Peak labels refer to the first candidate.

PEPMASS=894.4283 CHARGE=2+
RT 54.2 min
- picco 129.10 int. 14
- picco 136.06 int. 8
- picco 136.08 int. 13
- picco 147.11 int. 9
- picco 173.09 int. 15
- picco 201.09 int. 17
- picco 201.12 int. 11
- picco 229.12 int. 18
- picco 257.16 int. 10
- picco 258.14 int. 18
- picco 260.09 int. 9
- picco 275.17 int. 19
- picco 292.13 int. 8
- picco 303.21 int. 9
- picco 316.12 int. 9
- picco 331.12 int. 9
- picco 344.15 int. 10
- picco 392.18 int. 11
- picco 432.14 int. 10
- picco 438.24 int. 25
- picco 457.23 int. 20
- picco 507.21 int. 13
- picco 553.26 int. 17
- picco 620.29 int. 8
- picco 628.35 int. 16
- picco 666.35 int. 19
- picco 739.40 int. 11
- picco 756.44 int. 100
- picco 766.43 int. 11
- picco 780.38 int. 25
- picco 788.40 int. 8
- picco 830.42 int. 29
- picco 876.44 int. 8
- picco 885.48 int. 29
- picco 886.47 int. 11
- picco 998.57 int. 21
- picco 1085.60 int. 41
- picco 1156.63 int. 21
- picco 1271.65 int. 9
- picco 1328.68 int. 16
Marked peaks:
147.11 → y1 +K
303.21 → y2 +R
756.44 → y6
885.48 → y7 +E
998.57 → y8 +L
1085.60 → y9 +S
1156.63 → y10 +A
1271.65 → y11 +D
1328.68 → y12 +G
201.09 → b2 +AE
316.12 → b3 +N[Deamidated]
129.10 → y1-H2O
739.40 → y6-NH3
173.09 → a2
201.12 → int(SL)
260.09 → int(N[Deamidated]GS)
331.12 → int(SGDA)
Top candidate: AEN[Deamidated]GSGDASLEPENLRK
Assignment confidence: near certain, 98%
Also possible: none
Chemical formula: C72H118N22O31; Monoisotopic mass: 1786.8333 Da; Mass error: +4.9 ppm; Explained intensity: 51%; Bonds covered: 11 of 16; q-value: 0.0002; Protein: Heterogeneous nuclear ribonucleoprotein A1 (hrpa-1, Q22037); Location: 8-24; Measured neutral mass: 1786.842 Da; Residues the ladder does not order: A1-E2, G4-S5, P12-L15

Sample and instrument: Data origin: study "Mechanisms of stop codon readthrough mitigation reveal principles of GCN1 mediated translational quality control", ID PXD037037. The study covers Caenorhabditis elegans and Homo sapiens. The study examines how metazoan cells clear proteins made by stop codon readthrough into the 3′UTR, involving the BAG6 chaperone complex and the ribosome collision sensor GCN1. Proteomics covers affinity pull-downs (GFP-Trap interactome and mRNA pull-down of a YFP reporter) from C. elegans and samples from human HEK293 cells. Cleaved with trypsin. Mass spectrometer Q Exactive HF, fragmentation HCD.